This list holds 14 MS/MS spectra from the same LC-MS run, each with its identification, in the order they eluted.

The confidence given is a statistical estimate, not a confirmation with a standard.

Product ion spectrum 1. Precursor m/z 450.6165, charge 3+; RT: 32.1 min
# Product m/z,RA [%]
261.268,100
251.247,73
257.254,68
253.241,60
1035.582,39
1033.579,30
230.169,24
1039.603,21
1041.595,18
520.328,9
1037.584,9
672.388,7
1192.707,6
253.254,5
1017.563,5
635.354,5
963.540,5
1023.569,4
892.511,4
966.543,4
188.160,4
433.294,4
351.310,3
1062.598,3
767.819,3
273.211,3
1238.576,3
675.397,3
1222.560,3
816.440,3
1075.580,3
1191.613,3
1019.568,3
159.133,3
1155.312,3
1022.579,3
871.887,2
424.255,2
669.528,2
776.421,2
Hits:
#1 [TMT6plex]-AGK[TMT6plex]DSGK[TMT6plex] (0.90)
Error: -0.5 ppm
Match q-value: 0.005
Peaks accounted for: {"230.169": "intact tag", "520.328": "y3+", "635.354": "y4+", "433.294": "y2+", "273.211": "a1+"}

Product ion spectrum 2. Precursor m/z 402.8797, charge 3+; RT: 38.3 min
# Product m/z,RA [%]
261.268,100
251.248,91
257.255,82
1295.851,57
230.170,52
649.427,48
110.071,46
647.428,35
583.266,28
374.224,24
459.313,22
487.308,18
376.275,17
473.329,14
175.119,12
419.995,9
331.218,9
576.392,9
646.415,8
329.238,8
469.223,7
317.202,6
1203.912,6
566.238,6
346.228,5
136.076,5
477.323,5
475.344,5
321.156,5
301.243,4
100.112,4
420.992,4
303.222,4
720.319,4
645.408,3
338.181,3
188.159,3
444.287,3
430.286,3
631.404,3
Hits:
#1 [TMT6plex]-SGIHNMYR (0.99)
Error: -0.5 ppm
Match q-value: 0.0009
Peaks accounted for: {"230.170": "intact tag", "110.071": "H immonium", "583.266": "y4+", "374.224": "b2+", "459.313": "a3+", "487.308": "b3+", "175.119": "y1+", "469.223": "y3+", "317.202": "b1+", "566.238": "y4-NH3+", "346.228": "a2+", "136.076": "Y immonium", "321.156": "y2-NH3+", "720.319": "y5+", "338.181": "y2+"}

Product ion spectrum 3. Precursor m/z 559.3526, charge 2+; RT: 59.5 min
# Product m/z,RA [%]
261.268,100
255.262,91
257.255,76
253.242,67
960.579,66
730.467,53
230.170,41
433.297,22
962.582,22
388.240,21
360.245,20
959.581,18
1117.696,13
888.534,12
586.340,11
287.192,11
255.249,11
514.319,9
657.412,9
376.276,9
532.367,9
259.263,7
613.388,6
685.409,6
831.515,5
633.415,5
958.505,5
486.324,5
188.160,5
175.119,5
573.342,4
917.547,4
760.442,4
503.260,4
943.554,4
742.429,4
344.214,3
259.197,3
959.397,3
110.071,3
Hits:
#1 [TMT6plex]-GTPTVGK[TMT6plex] (0.99)
Error: -0.2 ppm
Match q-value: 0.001
Peaks accounted for: {"730.467": "y5+", "230.170": "intact tag", "433.297": "y2+", "388.240": "b2+", "360.245": "a2+", "1117.696": "p+", "586.340": "b4+", "287.192": "b1+", "657.412": "a5+", "376.276": "y1+", "532.367": "y3+", "685.409": "b5+", "831.515": "y6+", "633.415": "y4+", "742.429": "b6+", "259.197": "a1+"}

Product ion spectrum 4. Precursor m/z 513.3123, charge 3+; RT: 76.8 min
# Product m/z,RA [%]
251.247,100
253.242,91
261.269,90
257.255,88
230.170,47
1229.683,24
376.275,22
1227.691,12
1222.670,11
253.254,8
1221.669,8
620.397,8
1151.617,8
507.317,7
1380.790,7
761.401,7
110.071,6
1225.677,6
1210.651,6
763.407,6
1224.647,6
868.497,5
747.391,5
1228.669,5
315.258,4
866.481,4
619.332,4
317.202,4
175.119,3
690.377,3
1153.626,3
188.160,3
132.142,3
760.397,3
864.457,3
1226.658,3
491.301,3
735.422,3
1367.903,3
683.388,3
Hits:
#1 [TMT6plex]-SK[TMT6plex]EDIMK[TMT6plex] (0.90)
Error: -0.2 ppm
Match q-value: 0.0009
Peaks accounted for: {"230.170": "intact tag", "376.275": "y1+", "620.397": "y3+", "507.317": "y2+", "317.202": "b1+", "864.457": "y5+", "735.422": "y4+"}

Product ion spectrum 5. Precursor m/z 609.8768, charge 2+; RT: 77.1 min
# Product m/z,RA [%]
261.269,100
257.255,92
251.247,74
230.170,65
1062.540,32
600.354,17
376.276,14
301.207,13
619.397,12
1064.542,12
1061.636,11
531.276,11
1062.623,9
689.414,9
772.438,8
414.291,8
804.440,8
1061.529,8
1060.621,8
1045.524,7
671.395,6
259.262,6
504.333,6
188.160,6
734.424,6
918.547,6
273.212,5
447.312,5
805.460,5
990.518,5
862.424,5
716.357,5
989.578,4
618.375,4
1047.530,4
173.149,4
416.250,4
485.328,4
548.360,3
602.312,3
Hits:
#1 [TMT6plex]-ALADATAK[TMT6plex] (0.99)
Error: +0.4 ppm
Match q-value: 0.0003
Peaks accounted for: {"230.170": "intact tag", "600.354": "b4+", "376.276": "y1+", "301.207": "b1+", "619.397": "y4+", "772.438": "b6+", "414.291": "b2+", "671.395": "b5+", "734.424": "y5+", "918.547": "y7+", "273.212": "a1+", "447.312": "y2+", "805.460": "y6+", "485.328": "b3+", "548.360": "y3+"}

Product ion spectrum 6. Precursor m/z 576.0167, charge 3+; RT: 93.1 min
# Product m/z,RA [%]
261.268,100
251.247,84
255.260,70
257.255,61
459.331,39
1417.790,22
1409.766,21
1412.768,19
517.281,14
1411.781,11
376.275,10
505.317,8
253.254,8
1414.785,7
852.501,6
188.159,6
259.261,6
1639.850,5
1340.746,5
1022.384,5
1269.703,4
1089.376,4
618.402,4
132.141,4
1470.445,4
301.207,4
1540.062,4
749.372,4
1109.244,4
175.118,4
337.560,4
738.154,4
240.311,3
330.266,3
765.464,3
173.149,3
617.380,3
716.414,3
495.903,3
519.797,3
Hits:
#1 [TMT6plex]-ATDK[TMT6plex]SFIEK[TMT6plex] (0.90)
Error: +0.1 ppm
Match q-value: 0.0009
Peaks accounted for: {"517.281": "b3+", "376.275": "y1+", "505.317": "y2+", "852.501": "y5+", "618.402": "y3+", "301.207": "b1+", "765.464": "y4+"}

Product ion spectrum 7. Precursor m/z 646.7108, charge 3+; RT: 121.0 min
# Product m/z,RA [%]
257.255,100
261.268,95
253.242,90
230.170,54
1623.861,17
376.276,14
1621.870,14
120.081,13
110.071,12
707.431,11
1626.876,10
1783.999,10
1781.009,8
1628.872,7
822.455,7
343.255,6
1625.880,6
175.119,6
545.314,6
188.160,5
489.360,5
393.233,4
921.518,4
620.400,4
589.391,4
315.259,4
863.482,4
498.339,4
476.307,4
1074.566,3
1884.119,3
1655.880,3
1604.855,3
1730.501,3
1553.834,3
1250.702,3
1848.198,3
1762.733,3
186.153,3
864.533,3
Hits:
#1 [TMT6plex]-LSDK[TMT6plex]DVDSMIK[TMT6plex] (0.90)
Error: -0.3 ppm
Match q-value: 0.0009
Peaks accounted for: {"230.170": "intact tag", "376.276": "y1+", "707.431": "y4+", "822.455": "y5+", "343.255": "b1+", "545.314": "b3+", "489.360": "y2+", "620.400": "y3+", "315.259": "a1+"}

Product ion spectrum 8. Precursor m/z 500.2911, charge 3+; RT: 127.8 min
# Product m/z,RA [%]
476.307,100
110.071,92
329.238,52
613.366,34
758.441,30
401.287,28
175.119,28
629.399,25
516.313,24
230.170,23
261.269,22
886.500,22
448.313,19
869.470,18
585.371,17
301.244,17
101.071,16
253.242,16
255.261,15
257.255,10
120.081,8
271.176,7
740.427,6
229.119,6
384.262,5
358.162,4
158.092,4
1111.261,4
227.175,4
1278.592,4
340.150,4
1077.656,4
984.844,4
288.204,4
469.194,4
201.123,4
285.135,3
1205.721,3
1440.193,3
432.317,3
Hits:
#1 [TMT6plex]-VFHQELDLLR (0.99)
Error: +0.5 ppm
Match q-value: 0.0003
Peaks accounted for: {"476.307": "b2+", "110.071": "H immonium", "329.238": "b1+", "613.366": "b3+", "758.441": "y6+", "401.287": "y3+", "175.119": "y1+", "629.399": "y5+", "516.313": "y4+", "230.170": "intact tag", "886.500": "y7+", "448.313": "a2+", "869.470": "y7-NH3+", "585.371": "a3+", "301.244": "a1+", "101.071": "Q immonium", "120.081": "F immonium", "271.176": "y2-NH3+", "740.427": "y6-H2O+", "229.119": "internal LD", "384.262": "y3-NH3+", "358.162": "internal ELD", "158.092": "y1-NH3+", "227.175": "internal LL", "340.150": "internal ELD-H2O", "288.204": "y2+", "201.123": "internal LD-CO", "285.135": "internal FH"}

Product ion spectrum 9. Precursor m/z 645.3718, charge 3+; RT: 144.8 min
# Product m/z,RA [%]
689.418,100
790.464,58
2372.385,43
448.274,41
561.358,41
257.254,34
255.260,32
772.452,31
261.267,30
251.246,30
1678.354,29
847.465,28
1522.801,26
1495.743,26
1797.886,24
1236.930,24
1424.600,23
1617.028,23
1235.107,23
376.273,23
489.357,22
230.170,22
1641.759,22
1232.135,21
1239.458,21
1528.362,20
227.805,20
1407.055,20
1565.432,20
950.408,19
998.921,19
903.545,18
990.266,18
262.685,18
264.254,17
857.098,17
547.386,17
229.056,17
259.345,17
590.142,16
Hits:
#1 [TMT6plex]-AFIQTLPSDQDIK[TMT6plex] (0.99)
Error: +0.5 ppm
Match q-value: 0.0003
Peaks accounted for: {"689.418": "b4+", "790.464": "b5+", "448.274": "b2+", "561.358": "b3+", "772.452": "b5-H2O+", "847.465": "y5+", "376.273": "y1+", "489.357": "y2+", "230.170": "intact tag", "903.545": "b6+"}

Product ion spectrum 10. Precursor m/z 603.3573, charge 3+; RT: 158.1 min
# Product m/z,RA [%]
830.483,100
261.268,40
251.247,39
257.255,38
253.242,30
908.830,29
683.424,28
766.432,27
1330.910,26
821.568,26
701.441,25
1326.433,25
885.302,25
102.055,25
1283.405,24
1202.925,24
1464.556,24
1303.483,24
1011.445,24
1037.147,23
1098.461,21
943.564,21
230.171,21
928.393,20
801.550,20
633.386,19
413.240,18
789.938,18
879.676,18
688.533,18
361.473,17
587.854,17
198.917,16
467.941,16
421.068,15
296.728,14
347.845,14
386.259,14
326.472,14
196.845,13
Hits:
#1 [TMT6plex]-VLGTTEIVQFDK[TMT6plex] (0.90)
Error: +0.2 ppm
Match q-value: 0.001
Peaks accounted for: {"830.483": "b6+", "683.424": "b5-H2O+", "766.432": "y4+", "701.441": "b5+", "102.055": "E immonium", "943.564": "b7+", "230.171": "intact tag"}

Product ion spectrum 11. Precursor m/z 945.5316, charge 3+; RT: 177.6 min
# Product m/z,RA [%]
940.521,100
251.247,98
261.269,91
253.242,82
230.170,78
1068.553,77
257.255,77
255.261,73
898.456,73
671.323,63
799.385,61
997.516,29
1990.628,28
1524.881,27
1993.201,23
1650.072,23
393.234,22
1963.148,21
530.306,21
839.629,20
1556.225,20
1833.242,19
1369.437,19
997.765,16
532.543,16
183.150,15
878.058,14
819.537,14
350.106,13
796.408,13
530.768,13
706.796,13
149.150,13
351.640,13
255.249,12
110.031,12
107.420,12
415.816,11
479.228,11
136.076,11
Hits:
#1 [TMT6plex]-YYDQVVAIENK[TMT6plex]LPIAENQIR (0.90)
Error: -0.5 ppm
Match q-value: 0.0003
Peaks accounted for: {"940.521": "y8+", "230.170": "intact tag", "1068.553": "b7+", "898.456": "b5+", "671.323": "b3+", "799.385": "b4+", "997.516": "b6+", "1524.881": "y11+", "393.234": "b1+", "530.306": "y4+", "136.076": "Y immonium"}

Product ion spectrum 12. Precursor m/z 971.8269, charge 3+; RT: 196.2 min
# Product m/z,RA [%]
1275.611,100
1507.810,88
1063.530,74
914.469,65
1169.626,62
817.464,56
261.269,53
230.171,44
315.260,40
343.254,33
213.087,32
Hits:
#1 [TMT6plex]-IPTFEMDPDMPLQAALVHTAETTR (0.90)
Error: -0.9 ppm
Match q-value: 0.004
Peaks accounted for: {"1275.611": "b9+", "1507.810": "y14+", "1063.530": "b7+", "914.469": "y8+", "1169.626": "y11+", "817.464": "b5+", "230.171": "intact tag", "315.260": "a1+", "343.254": "b1+", "213.087": "internal DP"}

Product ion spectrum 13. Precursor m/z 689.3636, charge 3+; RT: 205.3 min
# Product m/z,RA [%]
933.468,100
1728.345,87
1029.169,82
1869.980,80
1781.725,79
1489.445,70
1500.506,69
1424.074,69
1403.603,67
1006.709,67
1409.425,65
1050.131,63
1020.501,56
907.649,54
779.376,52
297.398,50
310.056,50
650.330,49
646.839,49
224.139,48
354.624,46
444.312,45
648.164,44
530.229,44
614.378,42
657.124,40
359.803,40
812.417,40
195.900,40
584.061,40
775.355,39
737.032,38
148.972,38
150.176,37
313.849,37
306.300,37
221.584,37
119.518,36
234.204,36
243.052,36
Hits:
#1 [TMT6plex]-GDFTEALGIFDTQIGPR (0.90)
Error: +0.3 ppm
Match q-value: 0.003
Peaks accounted for: {"933.468": "y8+", "1020.501": "b8+", "779.376": "b5+", "650.330": "b4+"}

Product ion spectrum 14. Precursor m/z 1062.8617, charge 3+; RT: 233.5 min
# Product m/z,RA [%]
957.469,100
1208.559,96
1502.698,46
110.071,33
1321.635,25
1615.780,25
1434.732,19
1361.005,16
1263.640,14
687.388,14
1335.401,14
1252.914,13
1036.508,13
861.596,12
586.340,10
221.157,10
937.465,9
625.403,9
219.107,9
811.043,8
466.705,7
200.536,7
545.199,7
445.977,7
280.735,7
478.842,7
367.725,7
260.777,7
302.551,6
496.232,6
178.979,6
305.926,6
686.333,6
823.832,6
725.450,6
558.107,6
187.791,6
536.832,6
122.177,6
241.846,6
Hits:
#1 [TMT6plex]-DAGLTFSDGDILHILTSEDPNWWQAR (0.90)
Error: +0.4 ppm
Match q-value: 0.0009
Peaks accounted for: {"957.469": "y7+", "1208.559": "b10+", "1502.698": "y12+", "110.071": "H immonium", "1321.635": "b11+", "1615.780": "y13+", "1434.732": "b12+", "687.388": "b5+", "1036.508": "b8+", "586.340": "b4+"}

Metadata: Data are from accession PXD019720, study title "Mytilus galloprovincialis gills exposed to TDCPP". The sample analysed here came from Mytilus galloprovincialis. The sample: run type: fraction series; material: gills; mixed conditions: control, solvent control (acetone) and TDCPP 10 µg/L at 7 and 28 days; extract: high pH reversed-phase peptide fraction; fraction: fraction 5. The digesting enzyme was trypsin. The instrument in this experiment was LTQ Orbitrap Elite.